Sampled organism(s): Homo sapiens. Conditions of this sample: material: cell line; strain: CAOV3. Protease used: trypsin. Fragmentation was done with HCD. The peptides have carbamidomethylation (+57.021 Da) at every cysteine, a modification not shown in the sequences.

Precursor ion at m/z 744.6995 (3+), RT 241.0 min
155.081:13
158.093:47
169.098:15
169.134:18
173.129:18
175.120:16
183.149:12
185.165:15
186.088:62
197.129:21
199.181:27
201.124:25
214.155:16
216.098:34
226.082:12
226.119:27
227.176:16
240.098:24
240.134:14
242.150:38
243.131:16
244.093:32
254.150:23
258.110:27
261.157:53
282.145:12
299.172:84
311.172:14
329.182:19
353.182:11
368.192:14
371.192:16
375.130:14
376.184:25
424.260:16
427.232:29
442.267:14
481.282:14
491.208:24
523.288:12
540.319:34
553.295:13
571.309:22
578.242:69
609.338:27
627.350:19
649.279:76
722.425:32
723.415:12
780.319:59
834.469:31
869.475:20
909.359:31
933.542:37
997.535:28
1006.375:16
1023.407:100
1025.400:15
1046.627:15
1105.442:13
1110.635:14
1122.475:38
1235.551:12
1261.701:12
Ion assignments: {"261.157": "y2+", "376.184": "y3+", "491.208": "y4+", "578.242": "y5+", "649.279": "y6+", "780.319": "y7+", "909.359": "y8+", "1023.407": "y9+", "1122.475": "y10+", "1235.551": "y11+", "186.088": "b2+", "299.172": "b3+", "427.232": "b4+", "540.319": "b5+", "627.350": "b6+", "869.475": "b8+", "997.535": "b9+", "1006.375": "y9-NH3+", "1105.442": "y10-NH3+", "282.145": "b3-NH3+", "523.288": "b5-NH3+", "609.338": "b6-H2O+", "722.425": "b7-H2O+", "158.093": "a2+", "173.129": "int. LS-CO", "201.124": "int. LS", "214.155": "int. IQ-CO", "216.098": "int. NE-CO", "226.082": "int. NE-H2O", "240.098": "int. EQ-H2O", "242.150": "int. IQ", "244.093": "int. NE", "258.110": "int. EQ", "311.172": "int. QLS-H2O", "329.182": "int. QLS", "353.182": "int. IEQ-H2O", "371.192": "int. IEQ", "442.267": "int. IQLS"}
Putative peptide: NAIQLSIEQLVNEMASDDNK (very high)
PTMs: none; Chemical formula: C92H154N26O36S; Mass error: +1.2 ppm; Matched intensity: 73%; Cleavages seen: 16 of 19; Source protein: A-kinase anchor protein 5 (AKAP5, P24588); Protein positions: 402-421; Residues whose order the peaks leave open: N1-A2, I7-E8, N19-K20